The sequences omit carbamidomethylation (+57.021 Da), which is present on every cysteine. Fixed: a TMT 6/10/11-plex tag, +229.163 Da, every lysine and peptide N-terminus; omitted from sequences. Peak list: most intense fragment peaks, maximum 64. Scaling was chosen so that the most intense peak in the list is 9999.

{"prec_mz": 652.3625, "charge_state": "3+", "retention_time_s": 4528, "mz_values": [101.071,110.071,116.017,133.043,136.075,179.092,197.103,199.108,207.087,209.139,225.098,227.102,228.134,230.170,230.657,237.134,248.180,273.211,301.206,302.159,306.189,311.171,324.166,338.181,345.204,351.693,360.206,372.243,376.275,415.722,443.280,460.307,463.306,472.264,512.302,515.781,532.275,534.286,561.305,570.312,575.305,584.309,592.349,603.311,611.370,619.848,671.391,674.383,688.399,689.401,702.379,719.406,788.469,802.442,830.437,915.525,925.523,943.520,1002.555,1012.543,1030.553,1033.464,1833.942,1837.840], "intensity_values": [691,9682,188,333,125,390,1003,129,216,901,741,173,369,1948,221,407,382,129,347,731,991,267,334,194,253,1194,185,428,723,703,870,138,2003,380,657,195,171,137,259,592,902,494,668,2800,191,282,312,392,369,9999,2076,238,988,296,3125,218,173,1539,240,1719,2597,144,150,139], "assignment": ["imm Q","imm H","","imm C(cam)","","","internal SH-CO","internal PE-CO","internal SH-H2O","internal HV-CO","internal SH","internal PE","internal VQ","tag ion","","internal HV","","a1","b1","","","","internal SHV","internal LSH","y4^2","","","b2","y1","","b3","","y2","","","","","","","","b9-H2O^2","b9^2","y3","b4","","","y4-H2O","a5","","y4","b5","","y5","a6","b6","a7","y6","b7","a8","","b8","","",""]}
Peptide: AAACVQLSHVPESK (confidence 0.99)
PTMs: only the fixed ones | Chemical formula: C79[13C]8H145N21[15N]2O25S | Share of listed intensity explained: 81% | Backbone bonds with an ion: 13 of 13 | Protein: AHNAK nucleoprotein 2 (Ahnak2, A0A7N9VR94) | Residues: 2962-2975 | Residues whose order the peaks leave open: none

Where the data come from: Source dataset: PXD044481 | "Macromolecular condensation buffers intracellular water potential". In terms of species, the sample is from Mus musculus. Proteolytic enzyme: trypsin. The fragmentation method was HCD, and the measurements were made on Q Exactive.